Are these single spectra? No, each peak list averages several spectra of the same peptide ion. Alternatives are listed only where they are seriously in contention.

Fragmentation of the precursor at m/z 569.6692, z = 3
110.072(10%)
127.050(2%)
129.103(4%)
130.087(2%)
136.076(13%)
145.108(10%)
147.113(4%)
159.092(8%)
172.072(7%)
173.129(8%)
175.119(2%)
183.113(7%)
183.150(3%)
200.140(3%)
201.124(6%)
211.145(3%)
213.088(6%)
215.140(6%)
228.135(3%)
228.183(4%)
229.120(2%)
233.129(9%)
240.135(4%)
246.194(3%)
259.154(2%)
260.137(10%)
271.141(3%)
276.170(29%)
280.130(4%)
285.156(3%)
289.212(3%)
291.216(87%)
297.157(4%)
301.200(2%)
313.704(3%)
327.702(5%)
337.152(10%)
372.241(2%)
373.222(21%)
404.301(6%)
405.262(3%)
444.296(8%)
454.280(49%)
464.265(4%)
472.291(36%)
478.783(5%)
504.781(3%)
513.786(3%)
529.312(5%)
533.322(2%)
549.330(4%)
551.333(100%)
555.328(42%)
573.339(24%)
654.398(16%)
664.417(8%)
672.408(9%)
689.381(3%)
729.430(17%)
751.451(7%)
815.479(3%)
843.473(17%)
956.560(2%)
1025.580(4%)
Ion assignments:
mz,ion
136.08,Imm-Y
145.11,intact tag
172.07,internal GN
173.13,internal VT-CO
183.11,internal VT-H2O
183.15,internal LP-CO
200.14,internal NL-CO
201.12,internal VT
211.15,internal LP
228.14,internal NL
260.14,b1
271.14,internal VGN
276.17,y3(2+)
285.16,internal GNL
291.22,y1
373.22,b2
444.30,a3
454.28,y2
472.29,b3
533.32,y3-H2O
551.33,y3
555.33,b4-H2O
573.34,b4
654.40,b5-H2O
664.42,y4
672.41,b5
729.43,b6
751.45,y5
815.48,a7
843.47,b7
956.56,b8
1025.58,b9-H2O
Candidate: [iTRAQ4plex]-DLVTVGNLSLPYK[iTRAQ4plex], 99%
PTMs: an iTRAQ 4-plex tag on the N-terminus and an iTRAQ 4-plex tag on K13 | Calculated monoisotopic mass: 1705.9858 Da | Bond coverage: 12 of 12 | From protein: Plasmepsin II (PMII, Q8I6V3) | Taxon: Plasmodium falciparum

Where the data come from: Organism(s): Plasmodium falciparum. MS2 fragmentation method: HCD.